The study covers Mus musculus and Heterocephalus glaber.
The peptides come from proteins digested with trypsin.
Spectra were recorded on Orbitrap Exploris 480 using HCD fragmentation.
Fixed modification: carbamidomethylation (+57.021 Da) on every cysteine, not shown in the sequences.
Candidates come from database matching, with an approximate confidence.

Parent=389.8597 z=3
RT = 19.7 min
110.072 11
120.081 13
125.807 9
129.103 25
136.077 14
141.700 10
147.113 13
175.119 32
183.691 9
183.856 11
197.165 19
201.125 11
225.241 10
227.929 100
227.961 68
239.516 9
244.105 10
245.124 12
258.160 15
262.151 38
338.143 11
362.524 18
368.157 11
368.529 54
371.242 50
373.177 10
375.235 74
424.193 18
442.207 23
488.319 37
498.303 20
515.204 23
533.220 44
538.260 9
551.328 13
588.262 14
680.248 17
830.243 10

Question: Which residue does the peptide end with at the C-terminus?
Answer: Arginine (R).

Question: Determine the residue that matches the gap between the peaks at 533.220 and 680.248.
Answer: Here the gap is 147.028, a match for methionine (M) with oxidation with its residue mass of 147.035.

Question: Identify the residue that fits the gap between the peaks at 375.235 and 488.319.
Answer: gap=113.084; residue=leucine or isoleucine (L/I); residue mass=113.084

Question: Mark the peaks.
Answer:
| m/z | ion |
|---|---|
| 175.119 | y1 +R |
| 262.151 | y2 +S |
| 375.235 | y3 +L |
| 488.319 | y4 +L |
| 533.220 | b4 |
| 680.248 | b5 +M[Oxidation] |
| 245.124 | y2-NH3 |
| 515.204 | b4-H2O |
| 258.160 | a2 |
| 368.529 | precursor-CH4SO(3+) |

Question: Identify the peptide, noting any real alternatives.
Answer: ERSCM[Oxidation]LLSR
Confidence: confident, 99%

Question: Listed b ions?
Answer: b4 and b5.

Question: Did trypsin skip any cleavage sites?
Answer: 1 (after R2).

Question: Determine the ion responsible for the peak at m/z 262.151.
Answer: The ion y2 gives the peak at m/z 262.151; it corresponds to the last 2 residues (SR), charge 1+.